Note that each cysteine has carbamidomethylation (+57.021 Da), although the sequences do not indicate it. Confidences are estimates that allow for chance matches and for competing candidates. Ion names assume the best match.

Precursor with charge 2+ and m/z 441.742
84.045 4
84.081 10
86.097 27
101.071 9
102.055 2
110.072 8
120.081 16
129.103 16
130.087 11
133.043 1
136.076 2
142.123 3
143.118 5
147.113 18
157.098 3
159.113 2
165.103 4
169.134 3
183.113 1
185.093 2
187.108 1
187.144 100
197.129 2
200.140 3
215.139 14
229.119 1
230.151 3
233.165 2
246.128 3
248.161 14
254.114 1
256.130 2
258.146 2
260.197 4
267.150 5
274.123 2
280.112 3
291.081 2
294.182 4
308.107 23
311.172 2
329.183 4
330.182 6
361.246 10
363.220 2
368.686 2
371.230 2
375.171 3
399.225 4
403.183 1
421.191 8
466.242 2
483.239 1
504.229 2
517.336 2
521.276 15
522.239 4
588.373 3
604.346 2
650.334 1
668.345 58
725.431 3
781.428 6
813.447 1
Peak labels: 187.144 = a2, 668.345 = y5, 86.097 = Imm-L/I, 147.113 = y1, 129.103 = y1-H2O, 120.081 = Imm-F, 521.276 = y4, 215.139 = b2, 130.087 = y1-NH3, 84.081 = Imm-K-NH3, 781.428 = y6, 522.239 = int FNLM[Oxidation], 230.151 = y2-CH4SO, 375.171 = int NLM[Oxidation], 197.129 = b2-H2O, 604.346 = y5-CH4SO
Best hit: TLFNLM[Oxidation]K (almost certain)
PTMs: oxidation on M6 | Chemical formula: C40H67N9O11S | Monoisotopic mass: 881.4681 Da | Bonds covered: 4 of 6 | Measured neutral mass: 881.469 Da

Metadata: Sample organism: Borreliella burgdorferi. The sample: run type: fraction series; strain: B31-5A4; extract: total proteome, high pH reversed-phase fractionation; fraction: fraction 9.